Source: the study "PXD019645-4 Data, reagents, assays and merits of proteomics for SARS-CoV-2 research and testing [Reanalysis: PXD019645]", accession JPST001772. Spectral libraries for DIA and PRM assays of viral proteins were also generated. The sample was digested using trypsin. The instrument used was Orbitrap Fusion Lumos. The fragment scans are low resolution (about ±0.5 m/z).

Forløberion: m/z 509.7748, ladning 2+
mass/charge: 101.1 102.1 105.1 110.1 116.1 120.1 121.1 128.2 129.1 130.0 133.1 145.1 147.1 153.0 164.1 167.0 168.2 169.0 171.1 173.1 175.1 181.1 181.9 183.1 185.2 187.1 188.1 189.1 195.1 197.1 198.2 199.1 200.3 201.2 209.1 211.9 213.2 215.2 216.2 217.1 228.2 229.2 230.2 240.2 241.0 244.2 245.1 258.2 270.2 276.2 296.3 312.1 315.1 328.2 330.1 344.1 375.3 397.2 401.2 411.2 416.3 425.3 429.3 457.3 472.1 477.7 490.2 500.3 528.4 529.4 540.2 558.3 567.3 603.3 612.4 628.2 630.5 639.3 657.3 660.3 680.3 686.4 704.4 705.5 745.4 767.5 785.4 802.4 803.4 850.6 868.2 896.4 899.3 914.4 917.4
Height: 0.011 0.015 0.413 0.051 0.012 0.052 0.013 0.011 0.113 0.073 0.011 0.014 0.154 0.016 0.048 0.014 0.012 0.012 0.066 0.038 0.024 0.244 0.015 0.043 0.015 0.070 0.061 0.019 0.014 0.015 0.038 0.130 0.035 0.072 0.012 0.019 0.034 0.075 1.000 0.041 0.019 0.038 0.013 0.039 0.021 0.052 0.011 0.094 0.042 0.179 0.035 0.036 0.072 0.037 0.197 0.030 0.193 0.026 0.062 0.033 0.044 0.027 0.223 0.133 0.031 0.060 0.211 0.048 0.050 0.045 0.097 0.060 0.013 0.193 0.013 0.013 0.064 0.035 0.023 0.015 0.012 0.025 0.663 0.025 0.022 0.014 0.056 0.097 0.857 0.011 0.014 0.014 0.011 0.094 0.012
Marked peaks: 147.1 y(1) +K; 276.2 y(2) +E; 375.3 y(3) +V; 490.2 y(4) +D; 603.3 y(5) +L; 704.4 y(6) +T; 803.4 y(7) +V; 216.2 b(2) +SQ; 315.1 b(3) +V; 416.3 b(4) +T; 129.1 y(1)-H2O; 258.2 y(2)-H2O; 686.4 y(6)-H2O; 785.4 y(7)-H2O; 914.4 y(8)-NH3; 457.3 y(8)-H2O^2; 198.2 b(2)-H2O; 199.1 b(2)-NH3; 705.5 y(6) iso1
First choice: SQVTLDVEK (confident)
Modified residues: none
Calculated monoisotopic mass: 1017.5342 Da
Precursor mass error: +0.8 ppm
Bond coverage: 7 of 8
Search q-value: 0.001
Neutral mass: 1017.535 Da
Order taken from the database: S1-Q2